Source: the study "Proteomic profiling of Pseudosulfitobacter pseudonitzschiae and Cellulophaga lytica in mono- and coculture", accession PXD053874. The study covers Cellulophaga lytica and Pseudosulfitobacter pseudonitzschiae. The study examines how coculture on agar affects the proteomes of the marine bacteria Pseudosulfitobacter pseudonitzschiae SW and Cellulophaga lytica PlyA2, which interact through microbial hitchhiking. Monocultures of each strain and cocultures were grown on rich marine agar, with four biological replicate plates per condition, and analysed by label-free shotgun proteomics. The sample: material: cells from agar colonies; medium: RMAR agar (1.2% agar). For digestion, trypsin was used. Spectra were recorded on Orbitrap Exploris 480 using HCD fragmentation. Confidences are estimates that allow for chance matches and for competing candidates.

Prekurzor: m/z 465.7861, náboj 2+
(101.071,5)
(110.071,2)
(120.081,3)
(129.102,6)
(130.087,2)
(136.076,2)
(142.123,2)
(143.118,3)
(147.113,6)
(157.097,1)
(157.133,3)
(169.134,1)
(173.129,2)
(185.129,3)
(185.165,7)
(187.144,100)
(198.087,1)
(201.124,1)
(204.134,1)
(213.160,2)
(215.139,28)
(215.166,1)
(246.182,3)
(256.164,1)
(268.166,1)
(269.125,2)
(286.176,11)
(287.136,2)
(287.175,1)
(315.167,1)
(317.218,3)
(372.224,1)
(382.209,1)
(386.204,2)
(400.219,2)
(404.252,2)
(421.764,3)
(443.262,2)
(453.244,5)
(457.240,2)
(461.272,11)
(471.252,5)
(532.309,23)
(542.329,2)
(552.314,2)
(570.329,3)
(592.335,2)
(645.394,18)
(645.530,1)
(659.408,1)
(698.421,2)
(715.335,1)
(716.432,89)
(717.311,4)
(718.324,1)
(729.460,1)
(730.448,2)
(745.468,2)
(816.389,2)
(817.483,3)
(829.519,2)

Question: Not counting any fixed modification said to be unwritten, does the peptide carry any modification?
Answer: No.

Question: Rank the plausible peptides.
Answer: TIALAGSAVK 0.99

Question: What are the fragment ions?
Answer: 147.11 = y1 | 246.18 = y2 | 317.22 = y3 | 404.25 = y4 | 461.27 = y5 | 532.31 = y6 | 645.39 = y7 | 716.43 = y8 | 829.52 = y9 | 215.14 = b2 | 286.18 = b3 | 129.10 = y1-H2O | 130.09 = y1-NH3 | 443.26 = y5-H2O | 698.42 = y8-H2O | 268.17 = b3-H2O | 187.14 = a2 | 157.13 = internal IA-CO | 185.13 = internal IA | 256.16 = internal ALA | 287.14 = internal AGSA | 315.17 = internal GSAV

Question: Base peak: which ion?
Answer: The peak at m/z 187.144 belongs to a2, i.e. the first 2 residues (TI), charge 1+, minus CO.

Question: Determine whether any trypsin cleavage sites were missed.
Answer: It has none.